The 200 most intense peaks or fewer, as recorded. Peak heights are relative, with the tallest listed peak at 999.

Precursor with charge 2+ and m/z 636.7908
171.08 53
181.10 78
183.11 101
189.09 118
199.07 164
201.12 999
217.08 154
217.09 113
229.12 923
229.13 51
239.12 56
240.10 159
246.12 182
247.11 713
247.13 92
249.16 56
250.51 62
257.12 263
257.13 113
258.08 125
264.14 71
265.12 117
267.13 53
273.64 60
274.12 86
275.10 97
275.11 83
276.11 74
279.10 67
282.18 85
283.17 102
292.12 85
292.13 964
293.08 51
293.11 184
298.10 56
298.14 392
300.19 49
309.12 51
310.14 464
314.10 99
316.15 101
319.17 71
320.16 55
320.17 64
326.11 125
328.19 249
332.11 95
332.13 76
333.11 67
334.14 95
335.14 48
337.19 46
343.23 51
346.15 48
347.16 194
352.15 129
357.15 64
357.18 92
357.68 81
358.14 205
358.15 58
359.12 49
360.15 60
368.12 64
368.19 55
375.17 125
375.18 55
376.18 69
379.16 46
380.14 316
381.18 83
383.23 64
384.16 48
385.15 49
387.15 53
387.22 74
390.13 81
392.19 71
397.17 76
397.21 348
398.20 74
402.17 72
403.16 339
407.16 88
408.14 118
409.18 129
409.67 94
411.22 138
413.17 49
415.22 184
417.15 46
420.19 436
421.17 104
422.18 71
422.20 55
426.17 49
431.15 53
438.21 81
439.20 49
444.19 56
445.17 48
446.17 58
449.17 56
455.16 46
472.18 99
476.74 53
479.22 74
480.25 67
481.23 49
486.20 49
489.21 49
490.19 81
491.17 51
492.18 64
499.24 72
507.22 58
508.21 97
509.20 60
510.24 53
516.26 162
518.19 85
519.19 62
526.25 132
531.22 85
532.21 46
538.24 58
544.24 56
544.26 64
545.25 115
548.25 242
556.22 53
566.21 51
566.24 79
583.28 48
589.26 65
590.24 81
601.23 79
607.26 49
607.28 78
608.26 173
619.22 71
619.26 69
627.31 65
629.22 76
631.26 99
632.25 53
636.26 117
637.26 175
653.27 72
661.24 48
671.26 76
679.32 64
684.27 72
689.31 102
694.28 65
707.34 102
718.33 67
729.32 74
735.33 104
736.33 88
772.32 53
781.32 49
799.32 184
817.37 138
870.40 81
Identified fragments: 310.14 y2 | 438.21 y3 | 729.32 y5 | 229.12 b2 | 328.19 b3 | 415.22 b4 | 544.26 b5 | 707.34 b6 | 292.13 y2-H2O | 293.11 y2-NH3 | 420.19 y3-H2O | 421.17 y3-NH3 | 548.25 y4-H2O | 397.21 b4-H2O | 526.25 b5-H2O | 689.31 b6-H2O | 817.37 b7-H2O | 201.12 a2 | 300.19 a3 | 387.22 a4 | 516.26 a5 | 298.14 int. VSE-H2O | 316.15 int. VSE | 380.14 int. SEY | 479.22 int. VSEY | 508.21 int. SEYQ
ID: DLVSEYQQYQ
Est. probability: 0.99
Formula: C56H81N13O21
Precursor mass error: +0.0 ppm
Backbone bonds with an ion: 7 of 9
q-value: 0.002
Order taken from the database: D1-L2, Y9-Q10

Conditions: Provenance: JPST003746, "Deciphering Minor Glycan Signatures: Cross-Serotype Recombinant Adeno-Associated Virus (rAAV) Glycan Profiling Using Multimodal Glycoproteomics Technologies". Digestion was done with Asp-N. The instrument used was timsTOF fleX MALDI-2.